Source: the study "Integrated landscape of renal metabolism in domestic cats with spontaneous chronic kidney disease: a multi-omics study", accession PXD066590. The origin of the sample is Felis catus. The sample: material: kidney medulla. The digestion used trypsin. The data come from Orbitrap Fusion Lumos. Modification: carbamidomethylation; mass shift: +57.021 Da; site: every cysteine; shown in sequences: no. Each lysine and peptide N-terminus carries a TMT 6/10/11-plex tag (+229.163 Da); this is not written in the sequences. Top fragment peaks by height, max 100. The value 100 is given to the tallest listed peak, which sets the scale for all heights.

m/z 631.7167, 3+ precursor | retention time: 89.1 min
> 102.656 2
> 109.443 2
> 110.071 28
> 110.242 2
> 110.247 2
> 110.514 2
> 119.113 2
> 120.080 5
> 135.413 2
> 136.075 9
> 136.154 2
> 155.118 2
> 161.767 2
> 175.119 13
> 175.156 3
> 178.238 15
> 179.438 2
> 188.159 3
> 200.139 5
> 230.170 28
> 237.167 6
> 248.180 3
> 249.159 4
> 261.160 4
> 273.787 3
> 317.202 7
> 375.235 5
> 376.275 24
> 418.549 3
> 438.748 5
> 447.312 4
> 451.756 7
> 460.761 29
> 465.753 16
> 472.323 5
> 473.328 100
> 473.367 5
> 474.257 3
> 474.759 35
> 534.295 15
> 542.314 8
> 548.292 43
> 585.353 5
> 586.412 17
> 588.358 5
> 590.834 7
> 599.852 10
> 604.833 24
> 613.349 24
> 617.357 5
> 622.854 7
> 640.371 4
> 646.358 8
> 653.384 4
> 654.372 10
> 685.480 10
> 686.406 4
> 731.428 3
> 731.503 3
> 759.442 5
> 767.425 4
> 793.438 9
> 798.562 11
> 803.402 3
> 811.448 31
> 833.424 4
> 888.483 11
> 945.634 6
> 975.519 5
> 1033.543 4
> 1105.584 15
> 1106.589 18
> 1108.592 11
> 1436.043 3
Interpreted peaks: 376.275 [y1]; 473.328 [y2]; 237.167 [y2^2+]; 586.412 [y3]; 685.480 [y4]; 798.562 [y5]; 945.634 [y6]; 317.202 [b1]; 542.314 [b3]; 613.349 [b4]; 811.448 [b6]; 474.759 [b7^2+]; 548.292 [b8^2+]; 604.833 [b9^2+]; 654.372 [b10^2+]; 759.442 [b12^2+]; 793.438 [b6-H2O]; 465.753 [b7-H2O^2+]; 585.353 [a4]; 261.160 [int FL]; 110.071 [imm. H]; 120.080 [imm. F]; 230.170 [cleaved tag]
Assignment: SPQAPTHFLVIPK (99%)
Modified residues: only the fixed ones
Explained intensity: 60%
Backbone bonds with an ion: 10 of 12
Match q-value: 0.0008
Neutral mass: 1892.128 Da
Peptide ends: one end was not made by the enzyme